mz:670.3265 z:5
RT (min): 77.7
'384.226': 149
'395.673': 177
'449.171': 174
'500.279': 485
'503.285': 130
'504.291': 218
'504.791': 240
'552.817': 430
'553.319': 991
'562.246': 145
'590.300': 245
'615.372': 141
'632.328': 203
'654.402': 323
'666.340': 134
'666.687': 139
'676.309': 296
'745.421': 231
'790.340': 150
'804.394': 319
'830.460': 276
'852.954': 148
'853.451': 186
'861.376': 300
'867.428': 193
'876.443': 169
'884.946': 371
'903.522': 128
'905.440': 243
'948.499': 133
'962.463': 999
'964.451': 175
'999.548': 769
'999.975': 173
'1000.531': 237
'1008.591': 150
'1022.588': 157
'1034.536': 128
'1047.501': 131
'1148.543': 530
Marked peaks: y7 830.460, y15++ 884.946, y15+++ 590.300, y17++ +DD 999.975, y15-NH3++ 876.443, b12-H2O++ 666.340
Match: DSNQTPHLLLTEDDPQSQHM[+15.9949]TLSQAFHLK
Confidence in the match: low
Probable co-eluting peptide: M[+15.9949]VSDINNAWGC[+57.0215]LEQVEK (3+), giving b4 449.171, y4 503.285, y5 632.328, b7 790.340, b8 861.376, y7 905.440, y8 962.463, y9 1148.543

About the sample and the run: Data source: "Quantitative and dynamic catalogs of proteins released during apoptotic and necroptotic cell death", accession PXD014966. The biological material was derived from Homo sapiens. Conditions of this sample: time: 7 h; method: label-free. The proteins underwent trypsin digestion. Fragmentation: HCD.